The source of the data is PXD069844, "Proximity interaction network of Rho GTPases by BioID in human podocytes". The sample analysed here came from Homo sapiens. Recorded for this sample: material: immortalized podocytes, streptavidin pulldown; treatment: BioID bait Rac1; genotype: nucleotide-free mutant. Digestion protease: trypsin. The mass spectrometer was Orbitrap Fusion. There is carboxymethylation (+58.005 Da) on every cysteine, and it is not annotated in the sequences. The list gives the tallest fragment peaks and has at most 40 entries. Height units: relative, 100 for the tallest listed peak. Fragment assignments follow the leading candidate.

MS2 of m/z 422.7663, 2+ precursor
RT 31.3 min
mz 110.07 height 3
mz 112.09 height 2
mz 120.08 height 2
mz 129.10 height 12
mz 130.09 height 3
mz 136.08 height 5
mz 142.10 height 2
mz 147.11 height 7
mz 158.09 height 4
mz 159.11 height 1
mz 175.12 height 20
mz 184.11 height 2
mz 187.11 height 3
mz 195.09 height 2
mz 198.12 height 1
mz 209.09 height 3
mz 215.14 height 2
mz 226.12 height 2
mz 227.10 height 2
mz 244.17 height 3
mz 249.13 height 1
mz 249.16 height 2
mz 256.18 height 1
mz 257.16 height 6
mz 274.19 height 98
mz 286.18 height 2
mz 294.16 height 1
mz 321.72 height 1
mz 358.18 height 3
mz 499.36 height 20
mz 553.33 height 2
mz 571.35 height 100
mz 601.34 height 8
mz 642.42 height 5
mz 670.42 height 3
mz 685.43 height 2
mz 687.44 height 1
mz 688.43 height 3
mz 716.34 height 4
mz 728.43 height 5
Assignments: y(1) +R at 175.12; y(2) +V at 274.19; b(2) +IT at 215.14; b(5) +IKD at 571.35; b(5)^2 at 286.18; b(6) +V at 670.42; y(1)-NH3 at 158.09; y(2)-H2O at 256.18; y(2)-NH3 at 257.16; b(5)-H2O at 553.33; a(6) at 642.42; R-NH3 immonium at 112.09
Top candidate: ITIKDVR 35%
Measured neutral mass: 843.518 Da